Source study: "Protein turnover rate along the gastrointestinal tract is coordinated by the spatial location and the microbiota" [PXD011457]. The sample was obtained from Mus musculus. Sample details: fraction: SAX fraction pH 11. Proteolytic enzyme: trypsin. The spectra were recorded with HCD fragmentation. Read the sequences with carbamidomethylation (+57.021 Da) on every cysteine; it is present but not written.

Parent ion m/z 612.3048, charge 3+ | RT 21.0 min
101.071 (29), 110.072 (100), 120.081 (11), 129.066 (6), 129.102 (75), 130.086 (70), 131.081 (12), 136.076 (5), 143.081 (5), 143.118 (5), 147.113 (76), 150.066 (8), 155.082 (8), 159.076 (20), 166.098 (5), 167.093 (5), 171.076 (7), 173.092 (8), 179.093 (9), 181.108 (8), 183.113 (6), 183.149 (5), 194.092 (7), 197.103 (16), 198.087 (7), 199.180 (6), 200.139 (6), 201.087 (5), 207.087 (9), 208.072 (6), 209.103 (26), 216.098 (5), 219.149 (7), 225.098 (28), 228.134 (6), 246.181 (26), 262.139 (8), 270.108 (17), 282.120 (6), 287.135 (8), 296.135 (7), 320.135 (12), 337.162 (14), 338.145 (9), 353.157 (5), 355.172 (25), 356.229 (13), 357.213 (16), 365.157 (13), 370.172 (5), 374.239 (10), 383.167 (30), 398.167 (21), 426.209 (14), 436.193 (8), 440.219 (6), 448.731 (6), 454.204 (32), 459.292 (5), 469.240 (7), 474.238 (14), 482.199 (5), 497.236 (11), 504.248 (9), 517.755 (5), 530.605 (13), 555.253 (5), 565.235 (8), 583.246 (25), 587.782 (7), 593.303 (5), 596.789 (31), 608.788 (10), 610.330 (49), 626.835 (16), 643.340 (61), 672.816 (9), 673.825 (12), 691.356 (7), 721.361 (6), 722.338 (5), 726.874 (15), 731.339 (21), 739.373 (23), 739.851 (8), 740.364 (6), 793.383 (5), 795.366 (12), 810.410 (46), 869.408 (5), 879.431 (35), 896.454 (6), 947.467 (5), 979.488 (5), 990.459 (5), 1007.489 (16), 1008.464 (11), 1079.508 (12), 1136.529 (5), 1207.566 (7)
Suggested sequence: TGSHAEPLARGDPGDQVK
Match confidence: 0.99
Modified residues: none | Calculated mass: 1833.8969 Da | Share of listed intensity explained: 72% | Cleavages seen: 11 of 17 | Protein: Constitutive coactivator of PPAR-gamma-like protein 1 (FAM120A, Q6A0A9) | Neutral mass: 1833.893 Da
Annotation: 147.113: y1 +K, 246.181: y2 +V, 374.239: y3 +Q, 643.340: y6 +PGD, 626.835: y12^2+, 691.356: y13^2+ +E, 726.874: y14^2+ +A, 530.605: y15^3+ +H, 159.076: b2 +TG, 383.167: b4 +SH, 454.204: b5 +A, 583.246: b6 +E, 793.383: b8 +PL, 596.789: b12^2+, 673.825: b14^2+ +PG, 731.339: b15^2+ +D, 795.366: b16^2+ +Q, 129.102: y1-H2O, 130.086: y1-NH3, 356.229: y3-H2O, 357.213: y3-NH3, 740.364: y7-H2O, 365.157: b4-H2O, 436.193: b5-H2O, 565.235: b6-H2O, 587.782: b12-H2O^2+, 722.338: b15-H2O^2+, 131.081: a2, 355.172: a4, 426.209: a5, 555.253: a6, 155.082: PG internal, 173.092: AE-CO internal, 181.108: HA-CO internal, 197.103: SH-CO internal, 200.139: QV-CO internal, 201.087: AE internal, 207.087: SH-H2O internal, 209.103: HA internal, 225.098: SH internal, 228.134: QV internal, 270.108: GDP internal, 282.120: GSH internal, 296.135: SHA internal, 320.135: HAE-H2O internal, 338.145: HAE internal, 353.157: GSHA internal, 398.167: PGDQ internal, 497.236: PGDQV internal, 610.330: PLARGD internal, 101.071: Imm-Q, 110.072: Imm-H